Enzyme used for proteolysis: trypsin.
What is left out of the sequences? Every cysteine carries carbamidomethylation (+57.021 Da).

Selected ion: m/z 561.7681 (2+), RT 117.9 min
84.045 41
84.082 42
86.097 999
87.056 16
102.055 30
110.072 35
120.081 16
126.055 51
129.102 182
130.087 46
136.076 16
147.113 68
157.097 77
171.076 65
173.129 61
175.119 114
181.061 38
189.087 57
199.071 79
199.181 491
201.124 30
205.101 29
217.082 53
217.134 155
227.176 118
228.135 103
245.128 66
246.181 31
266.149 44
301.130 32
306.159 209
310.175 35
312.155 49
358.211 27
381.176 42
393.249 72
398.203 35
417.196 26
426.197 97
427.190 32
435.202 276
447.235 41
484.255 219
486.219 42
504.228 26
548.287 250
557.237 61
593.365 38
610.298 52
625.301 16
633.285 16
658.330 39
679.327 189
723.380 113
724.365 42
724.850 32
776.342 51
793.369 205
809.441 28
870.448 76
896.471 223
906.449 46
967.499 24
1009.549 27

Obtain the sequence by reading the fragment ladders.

The uncharged mass of the precursor at m/z 561.7681 (2+) is 1121.522 Da.

y series from the C-terminal end, starting value H2O + H+ (19.018):
y1 175.119: +156.101 = R
y2 306.159: +131.040 = M
y3 435.202: +129.043 = E
y4 548.287: +113.085 = L/I
y5 679.327: +131.040 = M
y6 793.369: +114.042 = N
y7 906.449: +113.080 = L/I
End of the y ladder to MH+: 216.08 = a gap that could be D + T, or E + S

Partial sequence: {216.08}LNMLEMR. I and L are not distinguished.

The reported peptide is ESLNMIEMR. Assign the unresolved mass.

216.08: ES, 216.075 by calculation
The whole peptide comes to 1121.521 Da, against 1121.522 measured.

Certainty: 0.99
Fragment ions: 86.097 immonium L/I; 435.202 y(3); 548.287 y(4); 306.159 y(2); 793.369 y(6); 679.327 y(5); 175.119 y(1); 228.135 internal LN; 426.197 b(4)-H2O; 199.071 b(2)-H2O; 557.237 b(5)-H2O; 173.129 internal SL-CO; 189.087 a(2); 217.082 b(2); 776.342 y(6)-NH3; 312.155 b(3)-H2O; 906.449 y(7); 84.045 immonium E-H2O; 201.124 internal SL; 102.055 a(1); 417.196 y(3)-H2O; 87.056 immonium N
Apparently also in the isolation window: GVPFLYHYK, 2+, precursor 562.30. Ions: 147.113 y(1); 157.097 b(2); 310.175 y(2); 447.235 y(3); 610.298 y(4); 723.380 y(5); 870.448 y(6); 967.499 y(7)